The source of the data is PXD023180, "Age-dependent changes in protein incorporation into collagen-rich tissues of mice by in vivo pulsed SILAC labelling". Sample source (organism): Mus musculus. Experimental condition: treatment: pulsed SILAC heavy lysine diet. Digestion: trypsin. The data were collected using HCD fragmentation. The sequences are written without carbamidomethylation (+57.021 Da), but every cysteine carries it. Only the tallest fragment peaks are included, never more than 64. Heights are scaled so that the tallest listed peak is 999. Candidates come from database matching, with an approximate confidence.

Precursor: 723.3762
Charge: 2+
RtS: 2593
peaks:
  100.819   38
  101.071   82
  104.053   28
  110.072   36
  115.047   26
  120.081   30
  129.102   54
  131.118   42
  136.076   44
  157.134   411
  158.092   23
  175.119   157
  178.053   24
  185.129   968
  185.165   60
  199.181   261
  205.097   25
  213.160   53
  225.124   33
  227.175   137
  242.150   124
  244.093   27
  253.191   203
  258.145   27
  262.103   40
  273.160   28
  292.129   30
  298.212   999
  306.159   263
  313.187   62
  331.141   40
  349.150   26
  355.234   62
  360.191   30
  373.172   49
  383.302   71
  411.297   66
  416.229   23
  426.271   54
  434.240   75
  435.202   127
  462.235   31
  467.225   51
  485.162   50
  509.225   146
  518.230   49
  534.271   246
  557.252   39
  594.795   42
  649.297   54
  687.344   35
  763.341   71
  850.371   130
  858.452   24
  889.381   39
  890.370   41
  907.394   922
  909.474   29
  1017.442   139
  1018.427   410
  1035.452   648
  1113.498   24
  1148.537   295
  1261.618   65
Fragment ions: y1 175.119; y2 306.159; y3 435.202; y4 534.271; y5 649.297; y6 763.341; y7 850.371; y8 907.394; y9 1035.452; y9^2 518.230; y10 1148.537; y11 1261.618; b2 185.129; b3 298.212; b4 411.297; y1-NH3 158.092; y6-H2O^2 373.172; y8-H2O 889.381; y8-NH3 890.370; y9-H2O 1017.442; y9-NH3 1018.427; y9-H2O^2 509.225; a2 157.134; a4 383.302; int LL-CO 199.181; int LL 227.175; int IQ 242.150; int LIQ 355.234; immonium Q 101.071; immonium M 104.053
Candidate: ALLIQGSNDVEMR
Confidence: 99%
Mods: none | Calculated monoisotopic mass: 1444.7344 Da | Share of listed intensity explained: 83% | Bond coverage: 11 of 12 | Protein: Collagen alpha-1(II) chain (Col2a1, P28481) | Protein positions: 1410-1422